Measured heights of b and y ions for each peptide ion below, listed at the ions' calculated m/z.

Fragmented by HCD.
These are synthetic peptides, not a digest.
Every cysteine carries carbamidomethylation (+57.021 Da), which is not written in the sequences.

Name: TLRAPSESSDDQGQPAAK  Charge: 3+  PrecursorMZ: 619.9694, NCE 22
147.113(130) [y1]
215.139(50) [b2]
218.150(130) [y2]
289.187(40) [y3]
350.193(70) [y7²⁺]
371.240(70) [b3]
378.206(100) [b7²⁺]
386.240(1000) [y4]
407.706(90) [y8²⁺]
421.722(170) [b8²⁺]
442.277(50) [b4]
465.238(160) [b9²⁺]
508.736(140) [y10²⁺]
514.298(50) [y5]
522.751(260) [b10²⁺]
552.252(160) [y11²⁺]
571.320(670) [y6]
580.265(340) [b11²⁺]
616.773(20) [y12²⁺]
626.362(50) [b6]
644.294(470) [b12²⁺]
672.805(150) [b13²⁺]
699.378(200) [y7]
708.815(20) [y14²⁺]
736.834(720) [b14²⁺]
744.334(10) [y15²⁺]
755.405(280) [b7]
785.361(30) [b15²⁺]
814.405(290) [y8]
820.879(140) [b16²⁺]
822.385(90) [y16²⁺]
842.437(180) [b8]
856.398(210) [b17²⁺]
929.432(310) [y9]
1016.464(100) [y10]
1044.496(100) [b10]
1103.496(60) [y11]
1159.523(90) [b11]
1344.603(10) [b13]

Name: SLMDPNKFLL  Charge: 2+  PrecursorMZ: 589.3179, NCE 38
132.102(410) [y1]
201.123(1000) [b2]
245.186(200) [y2]
332.164(50) [b3]
366.226(160) [y6²⁺]
447.191(140) [b4]
520.349(160) [y4]
544.244(30) [b5]
634.392(60) [y5]
658.286(60) [b6]
731.445(390) [y6]
786.381(140) [b7]
933.450(540) [b8]
977.512(40) [y8]
1046.534(50) [b9]

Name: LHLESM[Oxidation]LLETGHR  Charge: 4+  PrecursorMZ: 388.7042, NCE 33
156.593(150) [y2²⁺]
175.119(590) [y1]
185.103(30) [y3²⁺]
235.627(120) [y4²⁺]
251.150(1000) [b2]
312.178(200) [y2]
356.690(130) [y6²⁺]
364.234(330) [b3]
369.199(430) [y3]
470.247(870) [y4]
493.277(140) [b4]
580.309(140) [b5]
599.290(1000) [y5]
712.374(280) [y6]
727.344(50) [b6]
825.458(90) [y7]
840.428(20) [b7]

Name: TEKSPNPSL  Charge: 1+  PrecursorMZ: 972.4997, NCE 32
316.187(1000) [y3]
359.193(100) [b3]
430.230(110) [y4]
446.225(340) [b4]
527.282(660) [y5]
543.277(50) [b5]
614.314(200) [y6]
657.320(310) [b6]
742.409(160) [y7]

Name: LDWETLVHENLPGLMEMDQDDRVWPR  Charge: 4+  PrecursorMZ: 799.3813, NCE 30
175.119(50) [y1]
229.118(200) [b2]
272.172(40) [y2]
357.214(70) [y5²⁺]
414.727(100) [y6²⁺]
415.198(50) [b3]
536.270(110) [y8²⁺]
544.240(40) [b4]
593.784(40) [y9²⁺]
615.619(360) [y15³⁺]
619.296(70) [b10²⁺]
645.288(30) [b5]
653.313(40) [y16³⁺]
659.304(90) [y10²⁺]
675.838(40) [b11²⁺]
713.421(50) [y5]
723.825(120) [y11²⁺]
752.875(20) [b13²⁺]
758.372(10) [b6]
780.028(150) [y19³⁺]
789.345(240) [y12²⁺]
809.417(20) [b14²⁺]
813.051(50) [y20³⁺]
828.448(40) [y6]
845.887(70) [y13²⁺]
850.746(70) [y21³⁺]
874.398(220) [y14²⁺]
884.428(280) [y22³⁺]
922.925(1000) [y15²⁺]
927.443(150) [y23³⁺]
943.474(40) [y7]
979.467(60) [y16²⁺]
989.469(300) [y24³⁺]
994.499(40) [b8]
1027.811(170) [y25³⁺]
1036.488(110) [y17²⁺]
1101.009(100) [y18²⁺]
1123.542(40) [b9]
1169.539(140) [y19²⁺]
1219.073(40) [y20²⁺]
1237.585(120) [b10]
1350.669(100) [b11]

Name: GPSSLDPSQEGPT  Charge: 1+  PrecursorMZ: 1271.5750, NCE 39
155.081(630) [b2]
217.118(1000) [y2]
242.114(450) [b3]
274.140(360) [y3]
329.146(160) [b4]
403.182(200) [y4]
531.241(70) [y5]
557.257(220) [b6]
618.273(50) [y6]
654.309(30) [b7]
715.326(190) [y7]
741.341(40) [b8]
869.400(20) [b9]
998.443(20) [b10]

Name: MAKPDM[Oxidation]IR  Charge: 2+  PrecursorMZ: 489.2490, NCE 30
175.119(30) [y1]
203.085(60) [b2]
324.163(50) [y5²⁺]
331.180(30) [b3]
388.210(300) [y6²⁺]
423.729(60) [y7²⁺]
435.238(40) [y3]
543.260(10) [b5]
550.265(30) [y4]
647.318(1000) [y5]
775.413(110) [y6]
846.450(70) [y7]

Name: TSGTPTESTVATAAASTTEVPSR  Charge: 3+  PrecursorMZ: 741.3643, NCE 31
175.119(283) [y1]
189.087(370) [b2]
347.156(500) [b4]
359.204(891) [y3]
458.272(641) [y4]
587.315(446) [y5]
688.362(826) [y6]
789.410(543) [y7]
876.442(1000) [y8]
947.479(620) [y9]
961.447(152) [b10]
1018.516(315) [y10]
1032.484(152) [b11]

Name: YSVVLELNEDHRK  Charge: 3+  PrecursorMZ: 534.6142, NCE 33
147.113(100) [y1]
220.640(30) [y3²⁺]
251.103(440) [b2]
303.214(100) [y2]
350.171(50) [b3]
399.696(140) [y6²⁺]
440.273(600) [y3]
456.238(250) [y7²⁺]
520.760(330) [y8²⁺]
555.300(150) [y4]
577.302(1000) [y9²⁺]
626.836(740) [y10²⁺]
676.370(500) [y11²⁺]
684.342(170) [y5]
719.886(630) [y12²⁺]
798.385(550) [y6]
911.469(490) [y7]
1040.512(490) [y8]
1153.596(280) [y9]
1252.664(30) [y10]

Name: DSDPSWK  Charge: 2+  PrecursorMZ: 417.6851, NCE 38
147.113(560) [y1]
203.066(270) [b2]
259.142(220) [y4²⁺]
318.093(20) [b3]
333.192(660) [y2]
420.224(500) [y3]
517.277(1000) [y4]
632.304(60) [y5]
719.336(10) [y6]

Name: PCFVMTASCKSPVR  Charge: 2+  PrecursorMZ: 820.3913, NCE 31
175.119(300) [y1]
258.091(800) [b2]
371.240(100) [y3]
405.159(600) [b3]
504.228(400) [b4]
771.865(300) [y13²⁺]
833.430(300) [y7]
904.467(400) [y8]
1005.515(600) [y9]
1136.555(1000) [y10]
1235.624(400) [y11]
1382.692(500) [y12]

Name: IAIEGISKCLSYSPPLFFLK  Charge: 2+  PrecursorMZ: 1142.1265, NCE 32
147.113(100) [y1]
185.128(200) [b2]
260.197(170) [y2]
298.213(110) [b3]
407.265(290) [y3]
427.255(140) [b4]
484.277(490) [b5]
543.305(20) [b10²⁺]
554.334(220) [y4]
597.361(150) [b6]
667.418(20) [y5]
684.393(70) [b7]
760.395(30) [b14²⁺]
764.471(130) [y6]
800.434(50) [y13²⁺]
808.921(30) [b15²⁺]
812.488(70) [b8]
843.950(70) [y14²⁺]
861.523(1000) [y7]
865.463(40) [b16²⁺]
929.003(110) [y16²⁺]
938.997(10) [b17²⁺]
948.555(330) [y8]
972.518(120) [b9]
993.524(90) [y17²⁺]
1050.066(80) [y18²⁺]
1085.602(180) [b10]
1111.619(130) [y9]
1172.634(60) [b11]
1198.651(260) [y10]
1311.735(120) [y11]
1335.698(70) [b12]
1422.730(200) [b13]
1471.765(260) [y12]
1599.860(60) [y13]
1686.892(120) [y14]

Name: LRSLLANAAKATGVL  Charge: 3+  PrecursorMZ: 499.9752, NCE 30
132.102(1000) [y1]
231.170(40) [y2]
270.192(30) [b2]
327.719(10) [b6²⁺]
357.224(20) [b3]
384.740(30) [b7²⁺]
420.259(80) [b8²⁺]
455.777(10) [b9²⁺]
470.309(150) [b4]
555.343(40) [b11²⁺]
571.351(30) [y12²⁺]
583.393(310) [b5]
588.372(90) [y6]
605.867(30) [b12²⁺]
634.378(260) [b13²⁺]
654.430(290) [b6]
659.409(160) [y7]
683.912(110) [b14²⁺]
730.446(70) [y8]
768.473(230) [b7]
839.510(150) [b8]
844.489(40) [y9]
910.547(480) [b9]
915.526(20) [y10]
1038.642(80) [b10]